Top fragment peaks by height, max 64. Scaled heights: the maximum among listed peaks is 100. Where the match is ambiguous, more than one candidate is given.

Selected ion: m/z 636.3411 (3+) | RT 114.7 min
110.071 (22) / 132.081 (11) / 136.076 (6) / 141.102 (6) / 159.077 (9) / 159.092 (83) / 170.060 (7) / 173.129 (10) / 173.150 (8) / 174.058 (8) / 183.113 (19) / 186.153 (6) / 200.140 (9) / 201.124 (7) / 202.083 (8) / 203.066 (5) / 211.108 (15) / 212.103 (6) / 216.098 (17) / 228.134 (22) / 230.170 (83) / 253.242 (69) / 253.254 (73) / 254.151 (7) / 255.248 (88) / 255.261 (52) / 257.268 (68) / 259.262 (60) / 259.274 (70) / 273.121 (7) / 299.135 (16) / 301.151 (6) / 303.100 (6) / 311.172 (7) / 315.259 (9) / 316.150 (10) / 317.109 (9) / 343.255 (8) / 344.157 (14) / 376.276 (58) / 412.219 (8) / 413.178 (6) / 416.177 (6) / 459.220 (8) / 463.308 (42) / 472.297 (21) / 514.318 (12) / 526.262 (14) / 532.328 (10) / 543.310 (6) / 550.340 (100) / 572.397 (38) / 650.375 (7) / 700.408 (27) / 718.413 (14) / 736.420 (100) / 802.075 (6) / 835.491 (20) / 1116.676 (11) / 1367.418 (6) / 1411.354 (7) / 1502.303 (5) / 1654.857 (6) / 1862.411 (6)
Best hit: LNTGASIDSNVVWSSK[TMT6plex]
ID confidence: 0.90
Modifications: a TMT 6/10/11-plex tag on K16 | Molecular formula: C80[13C]4H136N21[15N]O28 | Theoretical neutral mass: 1905.9999 Da | Mass error: +0.8 ppm | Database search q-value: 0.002 | Measured neutral mass: 1906.001 Da | Order not shown by the fragments: L1-N2, T3-V11
Peak identities:
y1	376.276
y2	463.308
y3	550.340
y4	736.420
y5	835.491
b2	228.134
y3-H2O	532.328
y4-H2O	718.413
b2-NH3	211.108
b3-H2O	311.172
b6-H2O	526.262
a2	200.140
int. GAS	216.098
int. NTG	273.121
int. SNV	301.151
int. SID	316.150
int. DSN	317.109
int. NTGA	344.157
int. DSNV	416.177
imm. W	159.092
tag ion	230.170

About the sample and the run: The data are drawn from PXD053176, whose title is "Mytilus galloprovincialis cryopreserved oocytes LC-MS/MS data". The material is from Mytilus galloprovincialis. Digestion: trypsin. Instrument of acquisition: LTQ Orbitrap Elite.